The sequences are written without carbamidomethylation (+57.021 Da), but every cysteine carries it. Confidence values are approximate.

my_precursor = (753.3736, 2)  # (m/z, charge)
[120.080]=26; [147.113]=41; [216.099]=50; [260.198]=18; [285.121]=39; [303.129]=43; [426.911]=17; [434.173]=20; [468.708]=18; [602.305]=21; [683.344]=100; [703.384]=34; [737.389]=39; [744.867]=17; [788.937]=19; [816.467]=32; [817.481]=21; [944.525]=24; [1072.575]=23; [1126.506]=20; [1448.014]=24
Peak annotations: y1 = 147.113, b2 = 216.099, y2 = 260.198, b3-H2O = 285.121, b3 = 303.129, b4 = 434.173, y5 = 703.384, parent-NH3 2+ = 744.867, y6 = 816.467, y7 = 944.525, y8 = 1072.575
Proposed peptide: TNSMQQLEQWIK - very strong
PTMs: none | Molecular formula: C65H104N18O21S | Precursor error: -1.2 ppm | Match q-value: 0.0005 | From protein: Pleckstrin homology domain-containing family A member 5 (PLEKHA5, Q9HAU0) | Protein positions: 408-419 | Precursor neutral mass: 1504.733 Da | Residues the ladder does not order: T1-N2, E8-W10

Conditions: Source organism: Homo sapiens. The study asks how the ubiquitin ligase adaptor SPOP modifies ZMYND8 in clear cell renal cell carcinoma and drives mTOR inhibitor resistance. For this dataset, tagged ZMYND8 was co-expressed with ubiquitin and SPOP in 293T cells and immunopurified (anti-HA or anti-Flag) to map ubiquitination sites. The sample: strain: HEK293T; material: cell lysate immunoprecipitate; genotype: overexpression of tagged ZMYND8, ubiquitin and SPOP. Enzyme: trypsin. Run on LTQ Orbitrap Elite. The software merged each recognised isotope cluster into one peak at charge 1.